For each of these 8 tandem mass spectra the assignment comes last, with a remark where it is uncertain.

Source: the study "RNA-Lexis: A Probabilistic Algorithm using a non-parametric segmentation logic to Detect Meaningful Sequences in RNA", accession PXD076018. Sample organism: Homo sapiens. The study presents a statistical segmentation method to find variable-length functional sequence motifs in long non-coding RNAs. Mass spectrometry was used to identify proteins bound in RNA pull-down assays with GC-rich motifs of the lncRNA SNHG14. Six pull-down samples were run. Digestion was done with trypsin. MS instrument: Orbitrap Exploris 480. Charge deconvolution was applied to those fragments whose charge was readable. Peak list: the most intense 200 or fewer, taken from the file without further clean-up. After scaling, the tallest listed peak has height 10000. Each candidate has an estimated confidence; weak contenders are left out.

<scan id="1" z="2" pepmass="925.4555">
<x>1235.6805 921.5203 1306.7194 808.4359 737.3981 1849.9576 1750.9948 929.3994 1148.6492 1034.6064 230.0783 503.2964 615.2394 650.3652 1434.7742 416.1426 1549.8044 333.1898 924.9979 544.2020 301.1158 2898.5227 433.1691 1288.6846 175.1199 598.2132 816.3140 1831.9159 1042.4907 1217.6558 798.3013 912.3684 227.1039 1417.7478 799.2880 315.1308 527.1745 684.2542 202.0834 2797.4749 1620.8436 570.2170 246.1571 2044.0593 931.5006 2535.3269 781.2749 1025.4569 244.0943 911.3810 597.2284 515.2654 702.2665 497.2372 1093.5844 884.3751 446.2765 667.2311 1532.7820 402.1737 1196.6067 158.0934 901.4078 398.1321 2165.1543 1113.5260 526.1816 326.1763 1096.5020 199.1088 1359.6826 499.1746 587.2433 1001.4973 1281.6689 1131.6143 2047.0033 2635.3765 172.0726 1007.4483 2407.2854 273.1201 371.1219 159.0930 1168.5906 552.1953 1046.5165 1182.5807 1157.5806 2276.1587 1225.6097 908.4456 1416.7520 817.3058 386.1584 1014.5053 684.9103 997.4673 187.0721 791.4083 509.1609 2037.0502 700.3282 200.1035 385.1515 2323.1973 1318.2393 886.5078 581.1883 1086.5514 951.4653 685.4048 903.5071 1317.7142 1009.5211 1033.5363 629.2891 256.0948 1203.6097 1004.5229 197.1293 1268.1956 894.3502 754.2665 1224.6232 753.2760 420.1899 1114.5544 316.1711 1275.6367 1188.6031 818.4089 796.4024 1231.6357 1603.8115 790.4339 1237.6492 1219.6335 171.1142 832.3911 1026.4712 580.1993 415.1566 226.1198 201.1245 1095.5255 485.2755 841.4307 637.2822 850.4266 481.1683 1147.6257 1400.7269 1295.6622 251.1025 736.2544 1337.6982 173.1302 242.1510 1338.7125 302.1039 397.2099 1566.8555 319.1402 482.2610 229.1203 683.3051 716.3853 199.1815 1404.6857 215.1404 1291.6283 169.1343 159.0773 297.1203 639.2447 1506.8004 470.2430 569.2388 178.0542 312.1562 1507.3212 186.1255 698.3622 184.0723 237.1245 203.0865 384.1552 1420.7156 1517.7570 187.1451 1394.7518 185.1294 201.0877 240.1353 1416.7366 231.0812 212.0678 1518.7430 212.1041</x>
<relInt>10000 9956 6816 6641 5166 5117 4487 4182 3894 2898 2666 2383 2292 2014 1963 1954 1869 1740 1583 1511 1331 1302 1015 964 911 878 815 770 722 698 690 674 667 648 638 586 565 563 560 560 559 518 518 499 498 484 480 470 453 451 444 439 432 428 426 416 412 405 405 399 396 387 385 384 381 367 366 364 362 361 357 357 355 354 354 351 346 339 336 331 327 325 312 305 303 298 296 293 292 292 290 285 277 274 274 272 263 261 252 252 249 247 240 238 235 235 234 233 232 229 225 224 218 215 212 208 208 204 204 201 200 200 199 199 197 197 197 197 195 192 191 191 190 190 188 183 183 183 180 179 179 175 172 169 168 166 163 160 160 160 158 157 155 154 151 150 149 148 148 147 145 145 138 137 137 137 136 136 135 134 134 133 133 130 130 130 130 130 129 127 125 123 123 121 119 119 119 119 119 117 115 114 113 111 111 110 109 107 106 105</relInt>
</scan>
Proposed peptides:
1. GD[+57.0215]ADQASNILASFGLSAR (confidence 0.50)
2. [+57.0215]-GDADQASNILASFGLSAR (confidence 0.05)
Same sequence; the site is what is uncertain.
Fragment annotation under the best match: 158.09 -> y1-NH3 | 159.08 -> internal AS | 171.11 -> internal GL | 173.13 -> internal LS-CO | 175.12 -> y1 | 185.13 -> internal LA | 187.07 -> internal AD | 200.10 -> internal QA | 201.12 -> internal LS | 202.08 -> a2 | 203.09 -> a2 isotope | 212.07 -> b2-H2O | 230.08 -> b2 | 231.08 -> b2 isotope | 244.09 -> internal D[+57.0215]A | 246.16 -> y2 | 273.12 -> a3 | 301.12 -> b3 | 315.13 -> internal ADQ | 333.19 -> y3 | 398.13 -> b4-H2O | 416.14 -> b4 | 446.28 -> y4 | 503.30 -> y5 | 527.17 -> b5-NH3 | 544.20 -> b5 | 587.24 -> a6 | 597.23 -> b6-H2O | 598.21 -> b6-NH3 | 615.24 -> b6 | 650.37 -> y6 | 702.27 -> b7 | 737.40 -> y7 | 791.41 -> y8-NH3 | 798.30 -> b8-H2O | 799.29 -> b8-NH3 | 808.44 -> y8 | 816.31 -> b8 | 901.41 -> a9 | 903.51 -> y9-H2O | 912.37 -> b9-NH3 | 921.52 -> y9 | 929.40 -> b9 | 1025.46 -> b10-NH3 | 1034.61 -> y10 | 1042.49 -> b10 | 1096.50 -> b11-NH3 | 1113.53 -> b11 | 1131.61 -> y11-NH3 | 1148.65 -> y11 | 1235.68 -> y12 | 1306.72 -> y13 | 1417.75 -> y14-NH3 | 1434.77 -> y14 | 1532.78 -> y15-NH3 | 1549.80 -> y15 | 1603.81 -> y16-NH3 | 1620.84 -> y16

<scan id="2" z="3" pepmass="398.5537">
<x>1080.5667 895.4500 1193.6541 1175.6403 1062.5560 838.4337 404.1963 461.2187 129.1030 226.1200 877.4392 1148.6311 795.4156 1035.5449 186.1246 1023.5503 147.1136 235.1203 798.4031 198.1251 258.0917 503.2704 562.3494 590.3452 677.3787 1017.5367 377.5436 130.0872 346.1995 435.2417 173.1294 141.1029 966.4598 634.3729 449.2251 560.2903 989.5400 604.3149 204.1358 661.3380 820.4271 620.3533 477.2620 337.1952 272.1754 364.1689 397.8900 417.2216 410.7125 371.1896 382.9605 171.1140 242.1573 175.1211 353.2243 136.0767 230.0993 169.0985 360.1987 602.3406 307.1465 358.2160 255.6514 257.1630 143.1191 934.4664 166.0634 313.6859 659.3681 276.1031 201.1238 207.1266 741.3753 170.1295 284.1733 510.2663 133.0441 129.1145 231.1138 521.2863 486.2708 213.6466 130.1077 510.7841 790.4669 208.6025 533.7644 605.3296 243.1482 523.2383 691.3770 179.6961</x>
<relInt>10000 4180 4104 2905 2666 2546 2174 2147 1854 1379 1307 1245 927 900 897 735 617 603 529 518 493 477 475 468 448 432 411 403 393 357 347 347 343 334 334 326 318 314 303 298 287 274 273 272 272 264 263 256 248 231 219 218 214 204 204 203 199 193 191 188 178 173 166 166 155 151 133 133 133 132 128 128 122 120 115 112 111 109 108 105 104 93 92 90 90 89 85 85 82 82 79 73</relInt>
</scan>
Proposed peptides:
1. IGK[+57.0215]PHTVPC[+57.0215]K (confidence 0.35)
2. IGKPH[+57.0215]TVPC[+57.0215]K (confidence 0.20)
3. [+57.0215]-IGKPHTVPC[+57.0215]K (confidence 0.10)
Same sequence; the site is what is uncertain.
Fragment annotation under the best match: 129.10 -> y1-H2O | 130.09 -> y1-NH3 | 130.11 -> y1-H2O isotope | 133.04 -> immonium C(cam) | 143.12 -> a2 | 147.11 -> y1 | 171.11 -> b2 | 307.15 -> y2 | 337.20 -> b6-H2O^2+ | 346.20 -> b6^2+ | 371.19 -> y6^2+ | 404.20 -> y3 | 410.71 -> y7-H2O^2+ | 477.26 -> internal GK[+57.0215]PH | 503.27 -> y4 | 521.29 -> internal K[+57.0215]PHT | 562.35 -> a5 | 590.35 -> b5 | 604.31 -> y5 | 741.38 -> y6 | 790.47 -> b7 | 820.43 -> y7-H2O | 838.43 -> y7 | 1023.55 -> y8 | 1062.56 -> y9-H2O | 1080.57 -> y9 | 1193.65 -> parent

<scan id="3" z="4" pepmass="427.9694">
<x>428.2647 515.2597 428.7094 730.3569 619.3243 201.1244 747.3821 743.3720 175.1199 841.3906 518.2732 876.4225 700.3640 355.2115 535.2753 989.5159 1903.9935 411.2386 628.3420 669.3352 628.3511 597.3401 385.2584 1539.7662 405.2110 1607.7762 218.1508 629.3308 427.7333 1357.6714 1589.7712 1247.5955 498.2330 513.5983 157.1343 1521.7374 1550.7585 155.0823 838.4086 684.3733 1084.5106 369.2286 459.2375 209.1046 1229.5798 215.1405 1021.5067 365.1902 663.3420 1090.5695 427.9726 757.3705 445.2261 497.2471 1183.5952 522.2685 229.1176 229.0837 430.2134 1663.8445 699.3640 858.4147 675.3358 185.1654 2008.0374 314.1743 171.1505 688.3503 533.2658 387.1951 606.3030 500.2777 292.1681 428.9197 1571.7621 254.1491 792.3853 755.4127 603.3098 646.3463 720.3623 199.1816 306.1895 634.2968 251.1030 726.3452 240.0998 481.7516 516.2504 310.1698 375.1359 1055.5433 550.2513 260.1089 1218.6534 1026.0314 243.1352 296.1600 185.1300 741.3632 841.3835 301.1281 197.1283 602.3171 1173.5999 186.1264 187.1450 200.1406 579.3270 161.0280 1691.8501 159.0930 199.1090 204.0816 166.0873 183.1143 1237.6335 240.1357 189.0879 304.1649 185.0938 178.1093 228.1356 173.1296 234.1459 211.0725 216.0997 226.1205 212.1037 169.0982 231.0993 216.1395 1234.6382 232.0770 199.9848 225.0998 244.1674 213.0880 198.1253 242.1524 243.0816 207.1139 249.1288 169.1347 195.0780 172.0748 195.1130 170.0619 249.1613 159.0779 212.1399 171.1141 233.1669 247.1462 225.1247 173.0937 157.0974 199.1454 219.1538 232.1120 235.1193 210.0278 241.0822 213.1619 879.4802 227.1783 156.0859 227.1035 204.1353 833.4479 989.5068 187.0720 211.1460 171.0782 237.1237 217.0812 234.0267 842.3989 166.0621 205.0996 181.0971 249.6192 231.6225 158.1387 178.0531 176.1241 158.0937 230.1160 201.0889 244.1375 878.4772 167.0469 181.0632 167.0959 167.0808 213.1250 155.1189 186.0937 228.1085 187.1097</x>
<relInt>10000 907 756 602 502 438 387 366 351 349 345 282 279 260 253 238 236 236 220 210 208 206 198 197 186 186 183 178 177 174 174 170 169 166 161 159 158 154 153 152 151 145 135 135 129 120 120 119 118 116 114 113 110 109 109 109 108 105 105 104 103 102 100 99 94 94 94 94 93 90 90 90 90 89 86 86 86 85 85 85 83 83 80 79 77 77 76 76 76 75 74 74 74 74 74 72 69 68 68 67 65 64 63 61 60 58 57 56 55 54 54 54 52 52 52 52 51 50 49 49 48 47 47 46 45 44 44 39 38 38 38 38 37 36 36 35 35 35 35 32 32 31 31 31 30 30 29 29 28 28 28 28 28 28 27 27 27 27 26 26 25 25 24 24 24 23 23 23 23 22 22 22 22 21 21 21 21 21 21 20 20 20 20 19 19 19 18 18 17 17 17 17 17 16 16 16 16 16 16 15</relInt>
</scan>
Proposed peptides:
1. [+57.0215]-LYKEELEQTYHAK (confidence 0.70)
Fragment annotation: 171.11 -> b1 | 178.11 -> y3^2+ | 200.14 -> y2-H2O | 201.12 -> y2-NH3 | 207.11 -> y5^3+ | 218.15 -> y2 | 219.15 -> y2 isotope | 296.16 -> b4^2+ | 310.17 -> y5^2+ | 355.21 -> y3 | 365.19 -> y6-H2O^2+ | 427.97 -> parent^4+ | 459.24 -> y11^3+ | 481.75 -> b7^2+ | 500.28 -> internal KEEL | 513.60 -> y12^3+ | 518.27 -> y4 | 550.25 -> internal YKEE | 619.32 -> y5 | 688.35 -> y11^2+ | 720.36 -> b5 | 730.36 -> y6-NH3 | 747.38 -> y6 | 833.45 -> b6 | 858.41 -> y7-H2O | 876.42 -> y7 | 989.52 -> y8 | 1173.60 -> b9-H2O | 1229.58 -> y10-H2O | 1247.60 -> y10 | 1357.67 -> y11-H2O | 1521.74 -> y12-NH3

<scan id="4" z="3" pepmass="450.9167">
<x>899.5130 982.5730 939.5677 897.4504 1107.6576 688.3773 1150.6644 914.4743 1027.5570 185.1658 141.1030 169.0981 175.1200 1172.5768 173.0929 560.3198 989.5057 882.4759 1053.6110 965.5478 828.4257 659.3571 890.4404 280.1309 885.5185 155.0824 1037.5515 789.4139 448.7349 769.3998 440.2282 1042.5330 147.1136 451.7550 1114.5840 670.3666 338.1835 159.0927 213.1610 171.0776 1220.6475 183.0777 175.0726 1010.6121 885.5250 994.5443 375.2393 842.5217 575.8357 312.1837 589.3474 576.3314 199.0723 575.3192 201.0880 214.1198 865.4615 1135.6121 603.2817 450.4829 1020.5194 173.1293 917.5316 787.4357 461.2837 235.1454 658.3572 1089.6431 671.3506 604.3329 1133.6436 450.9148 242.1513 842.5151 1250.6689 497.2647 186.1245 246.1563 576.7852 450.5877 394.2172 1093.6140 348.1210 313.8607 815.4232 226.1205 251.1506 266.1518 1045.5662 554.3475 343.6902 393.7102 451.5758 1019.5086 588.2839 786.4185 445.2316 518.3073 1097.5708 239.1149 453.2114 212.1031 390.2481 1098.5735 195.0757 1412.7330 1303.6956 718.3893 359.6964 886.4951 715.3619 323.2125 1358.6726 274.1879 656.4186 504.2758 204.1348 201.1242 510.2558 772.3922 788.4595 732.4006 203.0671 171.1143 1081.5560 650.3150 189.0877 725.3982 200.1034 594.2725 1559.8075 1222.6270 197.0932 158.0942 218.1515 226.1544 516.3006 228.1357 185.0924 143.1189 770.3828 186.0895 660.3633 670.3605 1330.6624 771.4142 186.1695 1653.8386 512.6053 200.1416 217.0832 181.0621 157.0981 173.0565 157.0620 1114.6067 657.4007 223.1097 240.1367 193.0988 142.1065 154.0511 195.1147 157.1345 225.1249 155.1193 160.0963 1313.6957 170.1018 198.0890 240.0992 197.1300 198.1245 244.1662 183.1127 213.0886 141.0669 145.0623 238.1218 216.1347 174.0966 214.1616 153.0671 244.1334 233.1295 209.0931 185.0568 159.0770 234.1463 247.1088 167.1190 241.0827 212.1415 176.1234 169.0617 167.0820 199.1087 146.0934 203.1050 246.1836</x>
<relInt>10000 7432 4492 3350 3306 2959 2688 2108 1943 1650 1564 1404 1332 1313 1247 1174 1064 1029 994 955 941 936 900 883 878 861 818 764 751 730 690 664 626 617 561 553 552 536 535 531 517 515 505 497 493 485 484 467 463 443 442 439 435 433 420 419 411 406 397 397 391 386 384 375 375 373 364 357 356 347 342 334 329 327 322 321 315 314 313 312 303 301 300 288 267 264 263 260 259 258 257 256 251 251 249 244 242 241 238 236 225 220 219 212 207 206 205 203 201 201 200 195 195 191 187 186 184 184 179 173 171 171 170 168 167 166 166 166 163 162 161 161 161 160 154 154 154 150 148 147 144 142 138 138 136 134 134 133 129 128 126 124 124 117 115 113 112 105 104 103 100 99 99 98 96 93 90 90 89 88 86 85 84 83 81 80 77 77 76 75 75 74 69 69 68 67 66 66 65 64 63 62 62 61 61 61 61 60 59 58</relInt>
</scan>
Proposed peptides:
1. EAPAPPKAEAK[+43.0058]AK (confidence 0.15)
2. EAPAPPK[+43.0058]AEAKAK (confidence 0.10)
3. EAPAPPKAEAKAK[+43.0058] (confidence 0.05)
Same sequence; the site is what is uncertain.
Fragment annotation under the best match: 147.11 -> y1 | 173.09 -> a2 | 174.10 -> a2 isotope | 183.08 -> b2-H2O | 200.14 -> y2-H2O | 201.09 -> b2 | 201.12 -> y2-NH3 | 218.15 -> y2 | 240.14 -> internal APA | 266.15 -> internal PAP | 280.13 -> b3-H2O | 518.31 -> y10-H2O^2+ | 575.84 -> y11^2+ | 788.46 -> y7 | 885.52 -> y8 | 965.55 -> y9-NH3 | 982.57 -> y9 | 1053.61 -> y10 | 1133.64 -> y11-NH3 | 1150.66 -> y11

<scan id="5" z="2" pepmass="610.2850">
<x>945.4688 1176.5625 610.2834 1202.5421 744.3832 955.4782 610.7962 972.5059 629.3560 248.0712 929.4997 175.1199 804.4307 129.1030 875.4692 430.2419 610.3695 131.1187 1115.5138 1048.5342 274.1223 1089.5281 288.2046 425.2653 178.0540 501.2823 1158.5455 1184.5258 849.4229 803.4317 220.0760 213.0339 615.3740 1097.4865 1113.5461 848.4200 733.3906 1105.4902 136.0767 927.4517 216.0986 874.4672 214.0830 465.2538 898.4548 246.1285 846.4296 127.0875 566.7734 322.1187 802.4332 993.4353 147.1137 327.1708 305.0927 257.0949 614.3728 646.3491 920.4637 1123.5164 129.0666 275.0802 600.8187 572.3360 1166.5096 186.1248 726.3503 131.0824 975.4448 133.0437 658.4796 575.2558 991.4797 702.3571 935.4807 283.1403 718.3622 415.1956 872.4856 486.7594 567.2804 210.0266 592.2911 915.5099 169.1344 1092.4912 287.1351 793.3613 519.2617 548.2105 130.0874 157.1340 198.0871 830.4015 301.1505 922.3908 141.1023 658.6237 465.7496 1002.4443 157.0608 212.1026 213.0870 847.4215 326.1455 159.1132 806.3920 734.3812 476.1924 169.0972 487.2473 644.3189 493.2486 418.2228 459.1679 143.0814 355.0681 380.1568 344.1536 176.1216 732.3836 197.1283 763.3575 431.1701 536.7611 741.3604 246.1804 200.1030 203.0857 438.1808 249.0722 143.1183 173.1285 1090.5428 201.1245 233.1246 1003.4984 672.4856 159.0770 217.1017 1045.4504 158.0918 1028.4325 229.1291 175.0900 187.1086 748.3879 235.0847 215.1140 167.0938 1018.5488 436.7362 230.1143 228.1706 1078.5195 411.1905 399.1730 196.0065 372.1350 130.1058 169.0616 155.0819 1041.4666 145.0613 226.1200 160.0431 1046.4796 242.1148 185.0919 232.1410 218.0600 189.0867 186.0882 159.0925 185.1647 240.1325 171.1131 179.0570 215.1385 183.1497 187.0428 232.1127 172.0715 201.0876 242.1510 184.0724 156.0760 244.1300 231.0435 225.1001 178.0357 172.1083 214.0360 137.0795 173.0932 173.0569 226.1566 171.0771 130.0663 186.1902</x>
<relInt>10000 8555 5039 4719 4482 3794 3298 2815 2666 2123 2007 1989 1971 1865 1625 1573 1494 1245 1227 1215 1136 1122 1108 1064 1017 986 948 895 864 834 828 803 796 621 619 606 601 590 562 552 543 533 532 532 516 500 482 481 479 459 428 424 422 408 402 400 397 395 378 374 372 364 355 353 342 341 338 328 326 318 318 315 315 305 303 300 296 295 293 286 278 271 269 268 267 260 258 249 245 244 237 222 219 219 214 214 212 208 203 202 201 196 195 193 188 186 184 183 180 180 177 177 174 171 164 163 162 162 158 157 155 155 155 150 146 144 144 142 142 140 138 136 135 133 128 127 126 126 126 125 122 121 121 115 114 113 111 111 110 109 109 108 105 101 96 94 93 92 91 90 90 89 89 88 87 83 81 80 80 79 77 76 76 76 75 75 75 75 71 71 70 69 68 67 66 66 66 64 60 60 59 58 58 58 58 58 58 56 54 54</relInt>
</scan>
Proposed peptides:
1. SC[+57.0215]GK[+43.0058]DGFHIR (confidence 0.90)
Fragment annotation: 133.04 -> immonium C(cam) | 158.09 -> y1-NH3 | 175.12 -> y1 | 176.12 -> y1 isotope | 220.08 -> a2 | 248.07 -> b2 | 249.07 -> b2 isotope | 288.20 -> y2 | 305.09 -> b3 | 425.27 -> y3 | 459.17 -> b4-NH3 | 476.19 -> b4 | 486.76 -> y8^2+ | 566.77 -> y9^2+ | 567.28 -> y9^2+ isotope | 572.34 -> y4 | 629.36 -> y5 | 744.38 -> y6 | 898.45 -> y7-NH3 | 955.48 -> y8-NH3 | 972.51 -> y8 | 1028.43 -> b9-NH3 | 1045.45 -> b9 | 1115.51 -> y9-NH3

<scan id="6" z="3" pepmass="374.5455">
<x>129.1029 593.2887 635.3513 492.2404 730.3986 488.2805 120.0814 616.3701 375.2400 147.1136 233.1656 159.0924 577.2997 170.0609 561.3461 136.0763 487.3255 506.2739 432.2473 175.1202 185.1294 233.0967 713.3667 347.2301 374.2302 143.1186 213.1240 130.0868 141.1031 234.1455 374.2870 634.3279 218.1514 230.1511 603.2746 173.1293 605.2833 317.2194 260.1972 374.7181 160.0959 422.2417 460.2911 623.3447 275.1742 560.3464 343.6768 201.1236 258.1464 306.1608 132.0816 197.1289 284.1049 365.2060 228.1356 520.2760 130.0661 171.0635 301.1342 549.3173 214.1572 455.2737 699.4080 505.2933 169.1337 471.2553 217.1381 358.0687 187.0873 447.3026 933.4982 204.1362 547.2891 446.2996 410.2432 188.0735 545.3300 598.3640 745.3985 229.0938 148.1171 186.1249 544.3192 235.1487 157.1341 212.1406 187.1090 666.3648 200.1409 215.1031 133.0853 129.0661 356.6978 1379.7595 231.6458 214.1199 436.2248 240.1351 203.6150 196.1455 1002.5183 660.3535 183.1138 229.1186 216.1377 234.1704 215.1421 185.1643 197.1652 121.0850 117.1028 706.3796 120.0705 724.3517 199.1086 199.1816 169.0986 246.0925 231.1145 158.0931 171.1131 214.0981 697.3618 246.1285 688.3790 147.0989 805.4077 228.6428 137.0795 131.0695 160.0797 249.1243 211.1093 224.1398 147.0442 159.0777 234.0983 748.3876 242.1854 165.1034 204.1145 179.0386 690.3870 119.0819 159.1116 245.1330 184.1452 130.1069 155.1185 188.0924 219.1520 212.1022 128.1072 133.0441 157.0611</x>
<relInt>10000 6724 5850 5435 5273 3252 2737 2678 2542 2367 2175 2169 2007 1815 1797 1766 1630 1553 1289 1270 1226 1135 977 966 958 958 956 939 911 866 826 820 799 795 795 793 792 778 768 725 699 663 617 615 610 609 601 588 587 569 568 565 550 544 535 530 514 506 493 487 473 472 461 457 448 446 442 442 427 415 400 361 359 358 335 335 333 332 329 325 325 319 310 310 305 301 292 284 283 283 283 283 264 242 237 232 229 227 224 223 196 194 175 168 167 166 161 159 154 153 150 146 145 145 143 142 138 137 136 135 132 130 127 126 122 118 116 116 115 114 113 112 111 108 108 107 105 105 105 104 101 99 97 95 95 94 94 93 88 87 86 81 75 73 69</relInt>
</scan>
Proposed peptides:
1. K[+57.0215]LYDIDVAK (confidence 0.25)
2. [+57.0215]-KLYDIDVAK (confidence 0.15)
Same sequence; the site is what is uncertain.
Fragment annotation under the best match: 129.10 -> y1-H2O | 130.09 -> y1-NH3 | 130.11 -> y1-H2O isotope | 136.08 -> immonium Y | 137.08 -> immonium Y isotope | 141.10 -> b2-H2O^2+ | 147.11 -> y1 | 148.12 -> y1 isotope | 159.11 -> y3^2+ | 200.14 -> y2-H2O | 201.12 -> y2-NH3 | 218.15 -> y2 | 219.15 -> y2 isotope | 317.22 -> y3 | 432.25 -> y4 | 545.33 -> y5 | 577.30 -> b4 | 660.35 -> y6 | 690.39 -> b5 | 805.41 -> b6

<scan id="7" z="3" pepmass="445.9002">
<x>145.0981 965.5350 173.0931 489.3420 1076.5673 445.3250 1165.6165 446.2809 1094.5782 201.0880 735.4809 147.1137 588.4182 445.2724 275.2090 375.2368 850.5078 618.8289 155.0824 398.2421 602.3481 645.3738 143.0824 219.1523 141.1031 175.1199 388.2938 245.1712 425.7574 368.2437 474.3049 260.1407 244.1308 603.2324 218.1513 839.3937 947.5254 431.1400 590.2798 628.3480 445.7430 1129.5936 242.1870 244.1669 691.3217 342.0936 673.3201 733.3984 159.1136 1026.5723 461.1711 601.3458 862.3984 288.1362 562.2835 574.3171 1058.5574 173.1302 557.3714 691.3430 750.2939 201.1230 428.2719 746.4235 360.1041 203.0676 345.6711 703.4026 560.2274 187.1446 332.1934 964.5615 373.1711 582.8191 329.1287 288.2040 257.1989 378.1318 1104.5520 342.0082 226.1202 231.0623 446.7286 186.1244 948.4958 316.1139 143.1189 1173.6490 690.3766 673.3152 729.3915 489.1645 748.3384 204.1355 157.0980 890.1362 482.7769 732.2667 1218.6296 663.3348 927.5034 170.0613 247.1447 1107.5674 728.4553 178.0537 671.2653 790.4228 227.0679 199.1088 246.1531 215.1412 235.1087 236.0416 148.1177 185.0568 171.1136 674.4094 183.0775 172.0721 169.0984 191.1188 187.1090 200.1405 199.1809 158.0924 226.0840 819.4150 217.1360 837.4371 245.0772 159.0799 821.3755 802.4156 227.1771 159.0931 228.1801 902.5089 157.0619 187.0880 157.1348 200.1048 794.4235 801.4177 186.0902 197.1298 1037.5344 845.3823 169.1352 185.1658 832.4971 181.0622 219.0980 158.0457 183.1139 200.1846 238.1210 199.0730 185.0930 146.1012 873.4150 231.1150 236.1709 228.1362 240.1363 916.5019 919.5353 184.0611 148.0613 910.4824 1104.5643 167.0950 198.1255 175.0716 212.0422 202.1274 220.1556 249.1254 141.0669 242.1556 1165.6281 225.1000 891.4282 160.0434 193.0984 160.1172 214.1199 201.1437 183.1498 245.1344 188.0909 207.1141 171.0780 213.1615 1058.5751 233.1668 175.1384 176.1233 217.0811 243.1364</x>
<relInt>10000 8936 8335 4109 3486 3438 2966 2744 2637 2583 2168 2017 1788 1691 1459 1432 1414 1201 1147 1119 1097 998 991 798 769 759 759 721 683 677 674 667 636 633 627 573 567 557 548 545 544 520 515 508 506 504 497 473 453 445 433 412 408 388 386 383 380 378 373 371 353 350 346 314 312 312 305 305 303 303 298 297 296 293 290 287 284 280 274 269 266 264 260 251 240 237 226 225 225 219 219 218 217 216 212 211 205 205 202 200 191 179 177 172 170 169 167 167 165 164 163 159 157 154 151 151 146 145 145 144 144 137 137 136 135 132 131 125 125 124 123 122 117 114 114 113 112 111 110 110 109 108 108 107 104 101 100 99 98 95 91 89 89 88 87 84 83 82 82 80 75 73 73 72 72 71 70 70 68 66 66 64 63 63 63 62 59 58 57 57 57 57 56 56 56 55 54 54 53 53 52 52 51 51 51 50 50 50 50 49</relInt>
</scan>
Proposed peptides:
1. K[+57.0215]C[+57.0215]PFTGNVSIR (confidence 0.35)
Fragment annotation: 158.09 -> y1-NH3 | 175.12 -> y1 | 176.12 -> y1 isotope | 288.20 -> y2 | 329.13 -> b2-NH3 | 375.24 -> y3 | 474.30 -> y4 | 562.28 -> a4 | 590.28 -> b4 | 628.35 -> y6-NH3 | 645.37 -> y6 | 663.33 -> a5 | 673.32 -> b5-H2O | 691.32 -> b5 | 729.39 -> y7-NH3 | 746.42 -> y7 | 748.34 -> b6 | 862.40 -> b7

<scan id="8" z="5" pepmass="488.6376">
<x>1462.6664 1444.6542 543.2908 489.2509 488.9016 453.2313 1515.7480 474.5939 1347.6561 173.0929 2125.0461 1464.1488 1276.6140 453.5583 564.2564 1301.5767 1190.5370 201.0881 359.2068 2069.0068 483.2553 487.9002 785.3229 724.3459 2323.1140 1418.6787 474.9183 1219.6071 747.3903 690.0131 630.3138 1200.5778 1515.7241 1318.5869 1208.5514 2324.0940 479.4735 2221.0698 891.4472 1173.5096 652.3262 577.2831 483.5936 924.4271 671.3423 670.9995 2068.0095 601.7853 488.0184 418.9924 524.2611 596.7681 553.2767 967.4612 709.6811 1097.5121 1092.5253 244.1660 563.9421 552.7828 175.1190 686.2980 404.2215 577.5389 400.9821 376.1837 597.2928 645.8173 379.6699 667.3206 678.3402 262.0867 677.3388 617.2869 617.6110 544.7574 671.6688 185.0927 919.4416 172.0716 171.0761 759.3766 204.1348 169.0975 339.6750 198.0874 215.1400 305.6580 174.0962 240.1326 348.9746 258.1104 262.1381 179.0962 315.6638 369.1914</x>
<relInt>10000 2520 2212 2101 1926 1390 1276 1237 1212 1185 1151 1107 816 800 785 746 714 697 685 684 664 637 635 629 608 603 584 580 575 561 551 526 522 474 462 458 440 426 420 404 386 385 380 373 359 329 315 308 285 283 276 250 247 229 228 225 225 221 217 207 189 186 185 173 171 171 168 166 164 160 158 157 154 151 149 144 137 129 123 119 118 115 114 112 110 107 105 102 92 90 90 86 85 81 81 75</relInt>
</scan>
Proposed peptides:
1. AEGGGGGGRPGAPAAGDGKTEQK[+57.0215]GGDK (confidence 0.30)
2. AEGGGGGGRPGAPAAGDGKTEQKGGDK[+57.0215] (confidence 0.05)
Same sequence; the site is what is uncertain.
Fragment annotation under the best match: 172.07 -> internal GGG | 173.09 -> a2 | 174.10 -> a2 isotope | 201.09 -> b2 | 240.13 -> internal APA | 258.11 -> b3 | 262.14 -> y2 | 376.18 -> y4 | 543.29 -> y5-H2O | 552.78 -> y10^2+ | 601.79 -> b16-H2O^2+ | 671.00 -> y21^3+ | 671.34 -> y6-H2O | 690.01 -> y22^3+ | 919.44 -> y8 | 924.43 -> b12 | 1092.53 -> b14 | 1219.61 -> y11 | 1276.61 -> y12 | 1318.59 -> b17-NH3 | 1347.66 -> y13 | 1418.68 -> y14 | 1515.75 -> y15 | 2068.01 -> y22 | 2069.01 -> y22 isotope | 2125.05 -> y23 | 2221.07 -> y25-H2O